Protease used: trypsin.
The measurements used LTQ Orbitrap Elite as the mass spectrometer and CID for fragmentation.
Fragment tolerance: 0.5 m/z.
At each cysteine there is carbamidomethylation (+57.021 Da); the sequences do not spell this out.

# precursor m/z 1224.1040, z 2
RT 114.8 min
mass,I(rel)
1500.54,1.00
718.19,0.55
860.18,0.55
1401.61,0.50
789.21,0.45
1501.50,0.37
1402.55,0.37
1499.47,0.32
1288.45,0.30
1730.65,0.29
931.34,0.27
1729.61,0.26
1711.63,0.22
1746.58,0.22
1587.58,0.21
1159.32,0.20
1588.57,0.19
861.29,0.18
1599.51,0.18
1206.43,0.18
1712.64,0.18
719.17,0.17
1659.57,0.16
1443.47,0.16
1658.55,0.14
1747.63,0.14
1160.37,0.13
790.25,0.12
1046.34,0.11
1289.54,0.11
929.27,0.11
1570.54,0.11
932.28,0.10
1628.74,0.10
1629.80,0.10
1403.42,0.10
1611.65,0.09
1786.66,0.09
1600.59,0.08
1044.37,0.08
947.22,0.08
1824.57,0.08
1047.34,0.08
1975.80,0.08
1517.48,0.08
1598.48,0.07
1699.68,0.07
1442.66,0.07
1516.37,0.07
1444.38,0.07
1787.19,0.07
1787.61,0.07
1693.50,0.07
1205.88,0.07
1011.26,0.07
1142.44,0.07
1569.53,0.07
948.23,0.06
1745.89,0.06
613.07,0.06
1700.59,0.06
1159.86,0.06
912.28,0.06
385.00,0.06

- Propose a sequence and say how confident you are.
  TGQWSTSAQVLEDLAAAGFELPR (fairly confident)

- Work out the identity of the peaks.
  385.00  y3
718.19  y6
719.17  y6 isotope
789.21  y7
790.25  y7 isotope
860.18  y8
861.29  y8 isotope
929.27  b9-H2O
931.34  y9
932.28  y9 isotope
947.22  b9
1044.37  y10
1046.34  b10
1047.34  b10 isotope
1159.32  y11 or b11
1288.45  y12
1289.54  y12 isotope
1401.61  y13
1402.55  y13 isotope
1499.47  b14-NH3
1500.54  y14
1501.50  y14 isotope
1569.53  b15-H2O
1570.54  b15-NH3
1587.58  b15
1588.57  b15 isotope
1611.65  y15-NH3
1628.74  y15
1629.80  y15 isotope
1658.55  b16
1659.57  b16 isotope
1699.68  y16
1700.59  y16 isotope
1711.63  b17-H2O
1729.61  b17
1730.65  b17 isotope
1786.66  b18 or y17

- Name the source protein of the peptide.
  DNA polymerase I (polA, Q9S1G2, Rhizobium leguminosarum), residues 685 to 707 (not unique: other genes encoding it, 1).